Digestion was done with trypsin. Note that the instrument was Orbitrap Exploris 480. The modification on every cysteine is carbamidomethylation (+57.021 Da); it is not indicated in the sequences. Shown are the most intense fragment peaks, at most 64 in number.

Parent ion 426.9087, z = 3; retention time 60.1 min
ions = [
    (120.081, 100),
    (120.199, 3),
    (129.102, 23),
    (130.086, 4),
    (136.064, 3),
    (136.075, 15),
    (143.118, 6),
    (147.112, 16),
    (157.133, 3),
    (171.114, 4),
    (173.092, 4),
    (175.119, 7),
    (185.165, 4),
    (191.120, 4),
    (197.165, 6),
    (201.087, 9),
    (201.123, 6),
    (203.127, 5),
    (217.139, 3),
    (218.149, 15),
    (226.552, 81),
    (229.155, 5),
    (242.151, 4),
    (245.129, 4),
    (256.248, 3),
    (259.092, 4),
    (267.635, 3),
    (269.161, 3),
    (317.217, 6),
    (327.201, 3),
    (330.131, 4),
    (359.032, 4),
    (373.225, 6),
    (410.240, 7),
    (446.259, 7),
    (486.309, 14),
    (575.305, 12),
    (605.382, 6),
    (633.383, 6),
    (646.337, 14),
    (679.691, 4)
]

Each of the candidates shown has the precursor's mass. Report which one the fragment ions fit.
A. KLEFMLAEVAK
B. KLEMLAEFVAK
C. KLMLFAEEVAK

Option: C; peptide: KLMLFAEEVAK. Matched b and y ions per candidate: 4 for A, 3 for B and 9 for C.

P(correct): 99%
Assigned peaks:
ion	m/z
y1	147.112
y2	218.149
y3	317.217
y4	446.259
y5	575.305
y6	646.337
b3	373.225
b4	486.309
b5	633.383
y1-H2O	129.102
y1-NH3	130.086
y2-NH3	201.123
a5	605.382
internal AE-CO	173.092
internal AE	201.087
internal LM	245.129
internal EE	259.092
internal AEE	330.131
F immonium	120.081